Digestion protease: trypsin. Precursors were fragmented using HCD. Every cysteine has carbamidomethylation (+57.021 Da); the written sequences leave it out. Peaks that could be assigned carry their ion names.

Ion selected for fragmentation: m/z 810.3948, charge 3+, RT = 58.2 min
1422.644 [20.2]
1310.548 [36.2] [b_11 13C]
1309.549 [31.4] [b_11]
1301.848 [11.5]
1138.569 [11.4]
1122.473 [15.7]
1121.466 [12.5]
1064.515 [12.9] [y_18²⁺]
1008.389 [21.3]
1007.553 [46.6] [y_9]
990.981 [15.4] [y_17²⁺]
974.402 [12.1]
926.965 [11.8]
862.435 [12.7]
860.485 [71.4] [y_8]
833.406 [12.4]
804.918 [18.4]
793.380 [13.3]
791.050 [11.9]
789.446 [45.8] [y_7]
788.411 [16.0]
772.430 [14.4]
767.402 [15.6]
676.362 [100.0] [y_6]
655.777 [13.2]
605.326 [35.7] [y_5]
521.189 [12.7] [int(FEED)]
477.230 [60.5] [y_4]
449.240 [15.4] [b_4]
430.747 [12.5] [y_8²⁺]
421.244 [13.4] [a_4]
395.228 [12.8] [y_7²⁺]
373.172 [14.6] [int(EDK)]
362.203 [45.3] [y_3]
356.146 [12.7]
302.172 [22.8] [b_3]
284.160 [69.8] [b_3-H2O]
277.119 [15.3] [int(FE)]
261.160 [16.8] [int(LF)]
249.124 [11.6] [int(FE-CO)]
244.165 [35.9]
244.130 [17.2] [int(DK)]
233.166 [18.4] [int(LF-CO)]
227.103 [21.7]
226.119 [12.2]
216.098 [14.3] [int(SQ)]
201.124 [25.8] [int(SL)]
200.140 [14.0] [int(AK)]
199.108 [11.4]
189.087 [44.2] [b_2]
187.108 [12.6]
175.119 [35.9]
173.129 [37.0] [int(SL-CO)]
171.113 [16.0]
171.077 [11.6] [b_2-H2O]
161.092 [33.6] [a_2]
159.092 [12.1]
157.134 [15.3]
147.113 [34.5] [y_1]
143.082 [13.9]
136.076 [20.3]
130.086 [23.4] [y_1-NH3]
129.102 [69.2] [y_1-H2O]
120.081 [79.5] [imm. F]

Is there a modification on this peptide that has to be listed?
None to report.

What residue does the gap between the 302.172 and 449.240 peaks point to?
Measured gap 147.068 versus residue mass 147.068: a match to phenylalanine (F).

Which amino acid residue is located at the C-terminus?
Lysine, K.

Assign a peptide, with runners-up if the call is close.
1. TSLFEEDKEDDLFAIAKDSQK (confidence 99%)

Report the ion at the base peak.
The ion observed at m/z 676.362 is y_6. It represents the last 6 residues (AKDSQK), charge 1+.

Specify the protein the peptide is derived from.
WASH complex subunit 2C (WASHC2C, Q9Y4E1), residues 662 to 682.

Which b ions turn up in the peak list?
b2, b3, b4 and b11.